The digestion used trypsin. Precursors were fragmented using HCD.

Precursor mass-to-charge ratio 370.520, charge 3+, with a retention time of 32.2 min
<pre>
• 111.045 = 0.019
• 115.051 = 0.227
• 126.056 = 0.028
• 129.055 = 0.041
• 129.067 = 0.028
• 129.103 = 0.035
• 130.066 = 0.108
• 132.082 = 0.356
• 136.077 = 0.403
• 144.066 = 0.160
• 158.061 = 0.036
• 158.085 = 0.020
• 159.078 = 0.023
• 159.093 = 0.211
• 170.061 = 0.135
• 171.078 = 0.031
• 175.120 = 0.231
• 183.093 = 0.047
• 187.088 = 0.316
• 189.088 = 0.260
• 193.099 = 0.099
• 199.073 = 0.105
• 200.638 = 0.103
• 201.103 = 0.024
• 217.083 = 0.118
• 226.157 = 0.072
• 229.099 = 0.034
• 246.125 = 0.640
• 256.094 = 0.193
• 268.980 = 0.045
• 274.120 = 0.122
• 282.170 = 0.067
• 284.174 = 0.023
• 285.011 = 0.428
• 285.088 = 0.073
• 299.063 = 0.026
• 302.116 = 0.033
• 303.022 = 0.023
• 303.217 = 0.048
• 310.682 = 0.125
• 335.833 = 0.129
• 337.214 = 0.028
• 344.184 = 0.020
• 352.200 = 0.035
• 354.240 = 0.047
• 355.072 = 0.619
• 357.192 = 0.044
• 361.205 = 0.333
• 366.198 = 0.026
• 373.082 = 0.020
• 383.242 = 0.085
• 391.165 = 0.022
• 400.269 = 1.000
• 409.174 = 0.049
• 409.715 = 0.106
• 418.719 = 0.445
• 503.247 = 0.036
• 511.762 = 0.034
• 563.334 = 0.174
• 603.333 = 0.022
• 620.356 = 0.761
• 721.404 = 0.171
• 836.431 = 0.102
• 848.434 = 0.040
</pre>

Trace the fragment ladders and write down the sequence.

With a charge of 3+, the precursor at m/z 370.520 amounts to 1108.538 Da as a neutral molecule.

Starting from water plus a proton (19.018), the y series reads from the C-terminus:
y1 175.120: +156.102 = R
y2 303.217: +128.097 = K
y3 400.269: +97.052 = P
y4 563.334: +163.065 = Y
y5 620.356: +57.022 = G
y6 721.404: +101.048 = T
y7 836.431: +115.027 = D
How far from the last y ion to MH+? 273.11 = a gap consistent with C(+57.02) + L/I, or S + W

Reading, N- to C-terminus: [273.11]DTGYPKR (unresolved stretches are given as masses).

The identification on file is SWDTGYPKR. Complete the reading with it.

- SW: calculated 273.111, observed 273.11
Peptide mass: 1108.530 Da (calculated).

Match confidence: secure
Peak annotations: 400.269 (y3+) | 620.356 (y5+) | 246.125 (a2+) | 418.719 (y7++) | 136.077 (imm. Y) | 361.205 (y6++) | 189.088 (DT-CO internal) | 175.120 (y1+) | 159.093 (imm. W) | 563.334 (y4+) | 721.404 (y6+) | 310.682 (y5++) | 274.120 (b2+) | 217.083 (DT internal) | 409.715 (y7-H2O++) | 199.073 (DT-H2O internal) | 200.638 (y3++) | 836.431 (y7+) | 383.242 (y3-NH3+) | 226.157 (PK internal) | 282.170 (y4++) | 303.217 (y2+) | 503.247 (y8-NH3++) | 352.200 (y6-H2O++) | 511.762 (y8++) | 302.116 (WD internal) | 159.078 (TG internal) | 603.333 (y5-NH3+)